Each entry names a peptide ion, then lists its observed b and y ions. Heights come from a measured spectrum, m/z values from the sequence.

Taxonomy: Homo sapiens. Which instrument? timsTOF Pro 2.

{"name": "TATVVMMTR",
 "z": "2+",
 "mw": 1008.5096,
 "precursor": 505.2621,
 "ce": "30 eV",
 "mzs": [407.207, 538.248, 637.316, 736.384, 837.432, 908.469],
 "intensities": [30, 100, 76, 63, 54, 8],
 "label": ["y3", "y4", "y5", "y6", "y7", "y8"]}

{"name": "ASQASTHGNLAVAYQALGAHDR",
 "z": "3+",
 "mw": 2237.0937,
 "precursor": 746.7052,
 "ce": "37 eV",
 "mzs": [334.677, 342.159, 427.205, 427.691, 434.225, 484.233, 498.242, 519.752, 551.275, 555.263, 569.286, 600.810, 604.805, 668.347, 739.385, 740.332, 785.884, 846.932, 854.375, 867.443, 967.459, 1030.506, 1032.498, 1038.496, 1040.520, 1101.544, 1137.565, 1200.612, 1208.602, 1570.761],
 "intensities": [85, 41, 61, 55, 26, 70, 44, 9, 46, 100, 57, 51, 11, 77, 45, 77, 24, 44, 9, 55, 35, 12, 21, 67, 19, 31, 43, 9, 52, 24],
 "label": ["y6^2", "b7^2", "y3", "b9^2", "y8^2", "b10^2", "y4", "b11^2", "y10^2", "y5", "b12^2", "y11^2", "b13^2", "y6", "y7", "b8", "b16^2", "y16^2", "b9", "y8", "b10", "y9", "b21^2", "b11", "y20^2", "y10", "b12", "y11", "b13", "b16"]}

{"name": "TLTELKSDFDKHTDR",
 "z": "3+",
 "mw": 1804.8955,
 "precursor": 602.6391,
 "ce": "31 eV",
 "mzs": [215.139, 264.630, 290.146, 328.677, 386.191, 391.194, 459.725, 517.239, 528.253, 558.313, 560.755, 624.802, 656.347, 681.344, 686.408, 745.865, 796.389, 816.399, 888.467, 918.443, 1033.470, 1120.502, 1248.597],
 "intensities": [21, 27, 41, 24, 13, 46, 33, 26, 50, 27, 48, 38, 100, 26, 5, 12, 35, 12, 14, 23, 13, 18, 6],
 "label": ["b2", "y4^2", "y2", "y5^2", "y6^2", "y3", "y7^2", "y8^2", "y4", "b5", "y9^2", "y10^2", "y5", "y11^2", "b6", "y12^2", "y13^2", "b14^2", "b8", "y7", "y8", "y9", "y10"]}

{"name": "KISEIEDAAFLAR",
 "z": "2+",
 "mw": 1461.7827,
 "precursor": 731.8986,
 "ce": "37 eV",
 "mzs": [359.240, 458.261, 506.309, 577.346, 648.383, 700.388, 763.410, 815.415, 892.452, 1005.536, 1134.579, 1221.611, 1334.695],
 "intensities": [32, 35, 38, 30, 45, 51, 100, 70, 96, 16, 19, 93, 97],
 "label": ["y3", "b4", "y4", "y5", "y6", "b6", "y7", "b7", "y8", "y9", "y10", "y11", "y12"]}

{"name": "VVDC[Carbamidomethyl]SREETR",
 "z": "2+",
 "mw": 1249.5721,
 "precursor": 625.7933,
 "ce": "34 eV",
 "mzs": [276.167, 314.171, 717.335, 846.377, 975.420],
 "intensities": [100, 42, 32, 16, 63],
 "label": ["y2", "b3", "b6", "b7", "b8"]}

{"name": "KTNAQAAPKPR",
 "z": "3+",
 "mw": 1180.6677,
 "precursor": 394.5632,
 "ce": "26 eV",
 "mzs": [230.150, 272.172, 344.193, 400.267, 415.230, 497.319, 504.285, 543.289, 568.357, 614.326, 639.394, 685.363, 767.452, 838.489, 952.532],
 "intensities": [13, 31, 28, 20, 14, 100, 27, 26, 33, 6, 48, 13, 16, 26, 13],
 "label": ["b2", "y2", "b3", "y3", "b4", "y4", "b10^2", "b5", "y5", "b6", "y6", "b7", "y7", "y8", "y9"]}

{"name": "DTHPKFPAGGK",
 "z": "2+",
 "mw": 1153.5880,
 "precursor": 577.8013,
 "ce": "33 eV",
 "mzs": [332.193, 354.141, 429.246, 576.314, 704.409, 801.462],
 "intensities": [19, 45, 86, 28, 10, 100],
 "label": ["y4", "b3", "y5", "y6", "y7", "y8"]}

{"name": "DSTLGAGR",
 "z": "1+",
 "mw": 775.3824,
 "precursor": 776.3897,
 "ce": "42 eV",
 "mzs": [303.178, 360.199, 417.198, 473.283, 545.257, 661.363],
 "intensities": [100, 26, 71, 27, 26, 87],
 "label": ["y3", "y4", "b4", "y5", "b6", "y7"]}

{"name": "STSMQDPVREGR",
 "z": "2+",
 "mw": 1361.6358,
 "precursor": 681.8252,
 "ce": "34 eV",
 "mzs": [276.119, 650.245, 713.405, 1002.467, 1131.510],
 "intensities": [77, 62, 100, 21, 87],
 "label": ["b3", "b6", "y6", "b9", "b10"]}

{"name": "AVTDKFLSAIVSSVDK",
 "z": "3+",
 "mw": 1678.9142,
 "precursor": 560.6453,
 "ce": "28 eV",
 "mzs": [272.160, 361.208, 448.240, 467.256, 535.272, 634.341, 647.374, 662.351, 747.425, 755.412, 775.435, 818.462, 862.467, 905.494, 933.504, 1018.578, 1046.588, 1165.646],
 "intensities": [52, 51, 23, 41, 100, 77, 22, 35, 11, 39, 48, 70, 40, 49, 39, 11, 12, 41],
 "label": ["b3", "y3", "y4", "b9^2", "y5", "y6", "y12^2", "b6", "y7", "y14^2", "b7", "y8", "b8", "y9", "b9", "y10", "b10", "y11"]}

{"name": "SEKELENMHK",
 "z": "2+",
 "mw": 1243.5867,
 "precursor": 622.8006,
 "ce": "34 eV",
 "mzs": [345.177, 415.212, 474.219, 529.255, 658.298, 771.382, 830.389, 900.424, 1028.519],
 "intensities": [26, 42, 68, 33, 32, 100, 23, 58, 54],
 "label": ["b3", "y3", "b4", "y4", "y5", "y6", "b7", "y7", "y8"]}